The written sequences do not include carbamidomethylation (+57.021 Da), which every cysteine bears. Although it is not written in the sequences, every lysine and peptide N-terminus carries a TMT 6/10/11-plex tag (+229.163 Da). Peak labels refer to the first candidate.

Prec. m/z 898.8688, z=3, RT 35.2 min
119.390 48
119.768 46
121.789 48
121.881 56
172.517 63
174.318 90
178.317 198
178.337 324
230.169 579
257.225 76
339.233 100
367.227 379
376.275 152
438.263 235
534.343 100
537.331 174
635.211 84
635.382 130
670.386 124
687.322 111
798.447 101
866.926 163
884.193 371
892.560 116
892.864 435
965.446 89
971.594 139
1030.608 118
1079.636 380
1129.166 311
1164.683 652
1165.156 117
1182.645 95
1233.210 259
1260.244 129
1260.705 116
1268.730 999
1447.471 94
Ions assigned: tag ion = 230.17; a1 = 339.23; b1 = 367.23; y1 = 376.28; b2 = 438.26; y3 = 534.34; b3 = 537.33; y4 = 635.38; b9 2+ = 670.39; y5 = 798.45; y10 2+ = 892.56; p-H2O 3+ = 892.86; y12 2+ = 971.59; b13 2+ = 1030.61; y14 2+ = 1079.64; y15 2+ = 1129.17; y16 2+ = 1164.68; b8 = 1268.73
Proposed peptide: HAVSEGTKAVTKYTSAK
Probability correct: 0.99
Precursor mass error: -1.5 ppm
Bond coverage: 11 of 16
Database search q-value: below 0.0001
Order not fixed by the main ion series: S4-E5, G6-T7, V10-K12, S15-A16

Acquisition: The sample under study is from Homo sapiens. Conditions of this sample: material: cultured cells. The digest was prepared with trypsin. Acquisition details: instrument Orbitrap Fusion Lumos, fragmentation HCD.